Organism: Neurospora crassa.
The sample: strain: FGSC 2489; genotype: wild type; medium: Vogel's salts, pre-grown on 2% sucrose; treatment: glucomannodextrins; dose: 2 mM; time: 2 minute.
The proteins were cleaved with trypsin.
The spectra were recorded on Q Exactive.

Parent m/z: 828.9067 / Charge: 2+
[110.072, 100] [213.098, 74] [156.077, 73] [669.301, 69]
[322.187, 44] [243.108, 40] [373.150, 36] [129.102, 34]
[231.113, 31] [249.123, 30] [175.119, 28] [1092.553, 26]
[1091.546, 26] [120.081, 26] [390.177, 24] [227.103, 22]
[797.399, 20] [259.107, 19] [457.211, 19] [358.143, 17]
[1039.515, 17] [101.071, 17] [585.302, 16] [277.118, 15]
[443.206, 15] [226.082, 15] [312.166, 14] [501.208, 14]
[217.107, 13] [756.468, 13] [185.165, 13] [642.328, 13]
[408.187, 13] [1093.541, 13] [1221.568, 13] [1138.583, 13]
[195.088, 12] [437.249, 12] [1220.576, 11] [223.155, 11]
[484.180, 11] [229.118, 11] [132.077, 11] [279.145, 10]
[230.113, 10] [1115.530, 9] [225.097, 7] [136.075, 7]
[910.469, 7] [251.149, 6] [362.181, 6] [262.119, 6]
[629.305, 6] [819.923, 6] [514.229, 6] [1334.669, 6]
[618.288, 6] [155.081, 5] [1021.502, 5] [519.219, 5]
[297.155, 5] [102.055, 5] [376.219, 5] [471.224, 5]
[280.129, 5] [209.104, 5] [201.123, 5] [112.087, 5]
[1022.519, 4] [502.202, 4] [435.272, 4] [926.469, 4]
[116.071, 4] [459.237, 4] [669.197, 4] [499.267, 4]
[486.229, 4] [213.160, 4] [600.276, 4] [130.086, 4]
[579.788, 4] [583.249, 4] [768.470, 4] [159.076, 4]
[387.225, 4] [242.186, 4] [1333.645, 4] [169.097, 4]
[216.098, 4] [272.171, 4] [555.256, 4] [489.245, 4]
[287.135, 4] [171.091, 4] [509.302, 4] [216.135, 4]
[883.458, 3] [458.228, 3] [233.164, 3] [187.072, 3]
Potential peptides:
1. EFNQVEIKPEMVGH (99%)
Modifications: none
Elemental formula: C73H113N19O23S
Calculated mass: 1655.7977 Da
Mass error: +0.7 ppm
Intensity explained: 55%
Cleavages seen: 9 of 13
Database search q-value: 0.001
Organism: Neurospora crassa
Neutral mass: 1655.799 Da
Specificity: one end was not made by the enzyme
Peaks accounted for:
101.07	Q immonium
102.06	a1
110.07	H immonium
120.08	F immonium
156.08	y1
195.09	y2-H2O
201.12	int VE-CO
213.10	y2
227.10	int PE
229.12	int VE
242.19	int IK
243.11	int NQ
249.12	a2
259.11	b2-H2O
262.12	int FN
277.12	b2
312.17	y3
358.14	int PEM
373.15	b3-H2O
390.18	int FNQ
443.21	y4
457.21	int PEMV
489.25	int FNQV
501.21	b4-H2O
514.23	int PEMVG
519.22	b4
600.28	b5-H2O
618.29	b5
669.30	y6
797.40	y7
1039.52	y9
1138.58	y10